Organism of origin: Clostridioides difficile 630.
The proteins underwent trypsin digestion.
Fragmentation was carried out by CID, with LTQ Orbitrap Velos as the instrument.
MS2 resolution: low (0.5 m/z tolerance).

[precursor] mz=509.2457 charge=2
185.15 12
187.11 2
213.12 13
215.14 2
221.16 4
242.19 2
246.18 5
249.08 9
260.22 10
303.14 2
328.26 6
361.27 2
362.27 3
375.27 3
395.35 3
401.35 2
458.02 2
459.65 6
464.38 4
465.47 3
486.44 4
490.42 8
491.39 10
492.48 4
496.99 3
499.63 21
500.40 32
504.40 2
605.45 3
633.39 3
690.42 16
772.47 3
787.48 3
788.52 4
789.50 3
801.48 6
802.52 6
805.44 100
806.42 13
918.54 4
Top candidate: VLN(deam)GEEEAR
Reliability: high
Modified residues: deamidation on N3 | Calculated monoisotopic mass: 1016.4775 Da | Taxon: Clostridioides difficile | Neutral mass: 1016.477 Da | Residues the ladder does not order: A8-R9
Peak labels: 185.15 is a2 | 213.12 is b2 | 246.18 is y2 | 328.26 is b3 | 375.27 is y3 | 500.40 is precursor-H2O++ | 504.40 is y4 | 633.39 is y5 | 690.42 is y6 | 772.47 is b7 | 787.48 is y7-H2O | 805.44 is y7 | 806.42 is y7 13C | 918.54 is y8